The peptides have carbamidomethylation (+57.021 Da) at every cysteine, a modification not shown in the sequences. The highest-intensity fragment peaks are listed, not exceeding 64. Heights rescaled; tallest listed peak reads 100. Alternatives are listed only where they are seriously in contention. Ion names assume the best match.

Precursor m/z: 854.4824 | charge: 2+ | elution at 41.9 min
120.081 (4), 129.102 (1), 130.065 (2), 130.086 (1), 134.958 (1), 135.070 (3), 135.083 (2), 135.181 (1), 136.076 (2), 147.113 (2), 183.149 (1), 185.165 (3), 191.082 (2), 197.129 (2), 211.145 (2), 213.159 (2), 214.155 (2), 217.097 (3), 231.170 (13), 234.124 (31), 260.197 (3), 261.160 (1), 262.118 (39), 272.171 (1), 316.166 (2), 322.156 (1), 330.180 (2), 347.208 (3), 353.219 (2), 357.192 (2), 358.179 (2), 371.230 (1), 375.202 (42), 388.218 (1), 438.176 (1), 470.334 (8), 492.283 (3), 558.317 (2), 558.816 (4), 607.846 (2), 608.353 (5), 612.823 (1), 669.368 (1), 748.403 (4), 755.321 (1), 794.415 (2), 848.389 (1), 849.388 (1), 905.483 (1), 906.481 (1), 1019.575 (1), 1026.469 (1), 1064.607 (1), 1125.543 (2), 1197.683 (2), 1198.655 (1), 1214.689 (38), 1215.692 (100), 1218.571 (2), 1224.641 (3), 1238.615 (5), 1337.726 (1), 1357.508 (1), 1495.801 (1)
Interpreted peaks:
- 147.11: y1
- 260.20: y2
- 470.33: y4
- 1064.61: y9
- 1224.64: y10
- 612.82: y10^2
- 1337.73: y11
- 669.37: y11^2
- 1495.80: y13
- 748.40: y13^2
- 213.16: b2
- 371.23: b4
- 1125.54: b10
- 1238.62: b11
- 129.10: y1-18
- 130.09: y1-17
- 353.22: b4-18
- 185.17: a2
Proposed sequence: LVSALCSEHQIPLIK (confidence 0.90)
Modifications: only the fixed ones
Mass error: +6.6 ppm
Share of listed intensity explained: 11%
Bonds covered: 8 of 14
Protein: 40S ribosomal protein S12 (PSYICH_LOCUS11156, A0A9P0D6X1)
Residues: 73-87
Protein's organism: Psylliodes chrysocephalus
Precursor neutral mass: 1706.950 Da
Stretches of unproven order: L1-V2, S3-A4, S7-Q10, P12-L13

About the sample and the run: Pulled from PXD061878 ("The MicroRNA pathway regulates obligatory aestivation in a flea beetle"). Species of origin: Psylliodes chrysocephalus. The sample: material: whole body, adult females (pool of 4). The proteins had been digested by trypsin. How were the spectra acquired? On Q Exactive, using HCD.